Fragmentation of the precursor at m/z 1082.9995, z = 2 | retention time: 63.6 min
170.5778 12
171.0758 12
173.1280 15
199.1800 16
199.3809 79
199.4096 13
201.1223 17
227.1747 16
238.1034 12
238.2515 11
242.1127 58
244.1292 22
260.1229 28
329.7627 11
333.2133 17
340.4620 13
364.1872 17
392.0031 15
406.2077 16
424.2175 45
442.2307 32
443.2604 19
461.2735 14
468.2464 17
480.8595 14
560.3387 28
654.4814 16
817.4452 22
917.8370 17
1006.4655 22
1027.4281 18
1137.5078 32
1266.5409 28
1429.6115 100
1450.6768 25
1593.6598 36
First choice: STAISLYYEMSDEDVQSVK (90%)
Modified residues: none
Formula: C93H145N21O36S
Precursor mass error: -1.7 ppm
Protein match: Tr-type G domain-containing protein (A0A5K4F8X9)
Organism: Schistosoma mansoni
Residues the ladder does not order: S1-A3, I4-Y7, S11-D14, S17-K19
Fragment assignments: b2-H2O (171.0758), int. IS-CO (173.1280), int. IS (201.1223), b3-H2O (242.1127), b3 (260.1229), y3 (333.2133), int. SLY (364.1872), b5-H2O (442.2307), y4-H2O (443.2604), y4 (461.2735), y5 (560.3387), y9 (1006.4655), y10 (1137.5078), y11 (1266.5409), y12 (1429.6115)

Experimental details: Organism of origin: Schistosoma mansoni. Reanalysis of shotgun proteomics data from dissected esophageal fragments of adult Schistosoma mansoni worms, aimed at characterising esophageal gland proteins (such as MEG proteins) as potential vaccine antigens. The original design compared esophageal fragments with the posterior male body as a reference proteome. Sample details: material: esophageal fragment of adult worm; time: adult, 45 days after mouse infection. Enzyme used for proteolysis: trypsin. Instrument of acquisition: Q Exactive HF.